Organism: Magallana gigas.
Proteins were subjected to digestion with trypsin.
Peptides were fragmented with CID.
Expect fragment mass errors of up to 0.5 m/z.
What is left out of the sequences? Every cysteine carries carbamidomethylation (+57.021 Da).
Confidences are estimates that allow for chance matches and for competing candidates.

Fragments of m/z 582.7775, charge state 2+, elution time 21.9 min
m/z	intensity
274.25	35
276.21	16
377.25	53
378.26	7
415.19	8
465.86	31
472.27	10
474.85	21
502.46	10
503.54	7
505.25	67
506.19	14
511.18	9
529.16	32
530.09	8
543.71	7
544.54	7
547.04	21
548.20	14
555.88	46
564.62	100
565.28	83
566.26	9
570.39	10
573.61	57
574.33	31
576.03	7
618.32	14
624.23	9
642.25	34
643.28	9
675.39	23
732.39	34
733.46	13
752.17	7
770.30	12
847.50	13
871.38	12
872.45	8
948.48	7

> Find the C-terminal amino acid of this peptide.
It is arginine (R).

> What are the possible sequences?
ESTDGGLQTTR - 0.99

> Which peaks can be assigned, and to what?
276.21,y2 +TR
377.25,y3 +T
505.25,y4 +Q
618.32,y5 +L
675.39,y6 +G
732.39,y7 +G
847.50,y8 +D
948.48,y9 +T
474.85,y9++
415.19,b4-H2O
472.27,b5-H2O
529.16,b6-H2O
642.25,b7-H2O
770.30,b8-H2O
871.38,b9-H2O
573.61,p-H2O++
378.26,y3 iso1
506.19,y4 iso1
530.09,b6-H2O iso1
643.28,b7-H2O iso1
733.46,y7 iso1